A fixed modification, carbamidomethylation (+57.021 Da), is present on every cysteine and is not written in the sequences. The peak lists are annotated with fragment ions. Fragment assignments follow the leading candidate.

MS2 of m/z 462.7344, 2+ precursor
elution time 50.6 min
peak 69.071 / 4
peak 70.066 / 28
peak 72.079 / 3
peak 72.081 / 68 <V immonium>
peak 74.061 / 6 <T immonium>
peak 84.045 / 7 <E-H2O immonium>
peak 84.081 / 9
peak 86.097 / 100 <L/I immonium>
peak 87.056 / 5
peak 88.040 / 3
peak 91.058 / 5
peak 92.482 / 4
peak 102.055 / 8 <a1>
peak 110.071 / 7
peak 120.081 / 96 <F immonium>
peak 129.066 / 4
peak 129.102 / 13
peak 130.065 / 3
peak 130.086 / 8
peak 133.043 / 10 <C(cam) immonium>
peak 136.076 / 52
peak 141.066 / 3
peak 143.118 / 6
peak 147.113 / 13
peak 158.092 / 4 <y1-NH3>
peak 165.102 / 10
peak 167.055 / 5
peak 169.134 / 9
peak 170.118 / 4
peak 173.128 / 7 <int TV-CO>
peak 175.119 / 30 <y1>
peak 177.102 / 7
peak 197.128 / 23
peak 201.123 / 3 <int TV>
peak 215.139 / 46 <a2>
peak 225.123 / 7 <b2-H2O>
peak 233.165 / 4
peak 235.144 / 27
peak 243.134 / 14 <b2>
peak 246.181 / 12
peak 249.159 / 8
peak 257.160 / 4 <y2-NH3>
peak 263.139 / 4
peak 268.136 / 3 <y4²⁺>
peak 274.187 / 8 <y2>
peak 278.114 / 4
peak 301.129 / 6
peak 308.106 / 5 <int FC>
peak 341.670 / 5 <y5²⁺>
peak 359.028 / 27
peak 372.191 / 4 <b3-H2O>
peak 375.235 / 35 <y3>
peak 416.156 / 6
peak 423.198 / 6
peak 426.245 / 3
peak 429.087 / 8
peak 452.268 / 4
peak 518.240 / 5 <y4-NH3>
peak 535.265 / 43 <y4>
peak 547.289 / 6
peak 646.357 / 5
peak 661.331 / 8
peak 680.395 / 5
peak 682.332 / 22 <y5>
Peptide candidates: {"ELFCTVR": "99%"}
Modified residues: only the fixed ones; Precursor mass error: +0.8 ppm; Cleavages seen: 5 of 6; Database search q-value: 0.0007; From protein: Translin (tsn, A0A8P4GM56); Position in protein: 63-69; Taxon: Dicentrarchus labrax; Residues the ladder does not order: E1-L2

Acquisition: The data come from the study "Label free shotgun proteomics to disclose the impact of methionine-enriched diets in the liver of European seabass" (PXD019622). The sample was sourced from Dicentrarchus labrax. Sample details: material: liver; time: 85 days of feeding. Digest: trypsin. Instrument = Q Exactive.